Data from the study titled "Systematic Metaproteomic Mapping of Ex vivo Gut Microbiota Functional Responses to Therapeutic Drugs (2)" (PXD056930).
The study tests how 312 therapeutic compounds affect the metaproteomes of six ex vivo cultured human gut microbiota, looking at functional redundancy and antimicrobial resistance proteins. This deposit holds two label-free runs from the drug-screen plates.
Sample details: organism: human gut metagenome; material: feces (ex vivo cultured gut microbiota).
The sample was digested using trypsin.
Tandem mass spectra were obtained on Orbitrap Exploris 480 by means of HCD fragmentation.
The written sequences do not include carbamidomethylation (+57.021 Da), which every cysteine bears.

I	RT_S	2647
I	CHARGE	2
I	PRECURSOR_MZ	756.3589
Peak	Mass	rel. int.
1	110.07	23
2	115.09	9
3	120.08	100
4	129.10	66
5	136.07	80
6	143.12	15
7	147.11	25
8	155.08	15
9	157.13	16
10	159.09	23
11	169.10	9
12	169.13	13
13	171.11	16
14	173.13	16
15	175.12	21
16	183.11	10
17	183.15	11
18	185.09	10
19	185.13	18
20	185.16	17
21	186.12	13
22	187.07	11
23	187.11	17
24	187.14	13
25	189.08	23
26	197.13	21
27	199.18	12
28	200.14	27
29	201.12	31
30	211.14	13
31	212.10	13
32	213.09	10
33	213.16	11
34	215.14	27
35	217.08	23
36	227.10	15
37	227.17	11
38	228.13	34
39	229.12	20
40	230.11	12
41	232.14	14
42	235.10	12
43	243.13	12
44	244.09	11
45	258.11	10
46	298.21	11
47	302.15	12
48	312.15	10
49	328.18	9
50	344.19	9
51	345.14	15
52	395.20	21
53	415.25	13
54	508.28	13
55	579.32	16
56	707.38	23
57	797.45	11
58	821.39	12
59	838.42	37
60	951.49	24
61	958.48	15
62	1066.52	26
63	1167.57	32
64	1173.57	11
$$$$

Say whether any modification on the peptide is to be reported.
None.

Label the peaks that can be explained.
175.12 = y1 +R, 232.14 = y2 +G, 395.20 = y3 +Y, 508.28 = y4 +L, 579.32 = y5 +A, 707.38 = y6 +Q, 838.42 = y7 +M, 951.49 = y8 +L, 1066.52 = y9 +D, 1167.57 = y10 +T, 217.08 = b2 +SE, 345.14 = b3 +Q, 821.39 = y7-NH3, 189.08 = a2, 136.07 = immonium Y

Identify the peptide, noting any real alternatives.
SEQTDLMQALYGR
Posterior probability: 99%
Runners-up: nothing close

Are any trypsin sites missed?
None present.